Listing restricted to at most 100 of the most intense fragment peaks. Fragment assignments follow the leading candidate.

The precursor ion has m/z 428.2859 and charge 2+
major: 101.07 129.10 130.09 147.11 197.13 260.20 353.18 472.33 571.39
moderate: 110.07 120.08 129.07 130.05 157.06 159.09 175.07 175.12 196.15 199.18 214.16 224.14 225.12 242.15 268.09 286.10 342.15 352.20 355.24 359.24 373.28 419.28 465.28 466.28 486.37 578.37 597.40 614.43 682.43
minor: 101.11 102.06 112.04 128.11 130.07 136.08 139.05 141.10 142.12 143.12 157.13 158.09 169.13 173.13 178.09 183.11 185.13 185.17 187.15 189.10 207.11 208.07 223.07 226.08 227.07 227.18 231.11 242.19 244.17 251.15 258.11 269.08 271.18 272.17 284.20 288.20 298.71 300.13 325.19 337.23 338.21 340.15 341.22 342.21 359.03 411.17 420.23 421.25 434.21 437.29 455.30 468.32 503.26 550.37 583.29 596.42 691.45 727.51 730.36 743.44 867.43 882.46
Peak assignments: y1 +K = 147.11 | y2 +L = 260.20 | y3 +L = 373.28 | y4 +L = 486.37 | y5 +Q = 614.43 | y6 +I = 727.51 | b2 +QI = 242.15 | y1-H2O = 129.10 | y1-NH3 = 130.09 | y2-H2O = 242.19 | y5-NH3 = 597.40 | b2-H2O = 224.14 | b2-NH3 = 225.12 | b3-H2O = 352.20 | b3-NH3 = 353.18 | b4-H2O = 465.28 | b5-H2O = 578.37 | b6-H2O = 691.45 | a1 = 101.07 | a2 = 214.16 | a3 = 342.21 | parent-H2O++ = 419.28 | int. LL-CO = 199.18 | int. LL = 227.18 | int. IQL = 355.24 | int. IQLL = 468.32 | immonium K = 101.11
Likeliest peptide: QIQLLLK (prob. 98%)
Chemical formula: C40H74N10O10
Theoretical neutral mass: 854.5589 Da
Mass error: -2.0 ppm
Intensity explained: 46%
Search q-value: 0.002
Neutral mass: 854.557 Da
Stretches of unproven order: none

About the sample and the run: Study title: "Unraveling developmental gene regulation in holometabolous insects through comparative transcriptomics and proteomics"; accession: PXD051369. This sample is of Bombyx mori origin. Recorded for this sample: material: whole animal; time: pupa, day 3 post-pupation; stage: pupa. Digestion of the proteins employed trypsin. Mass spectrometer: Orbitrap Exploris 480. Fragmentation method: HCD.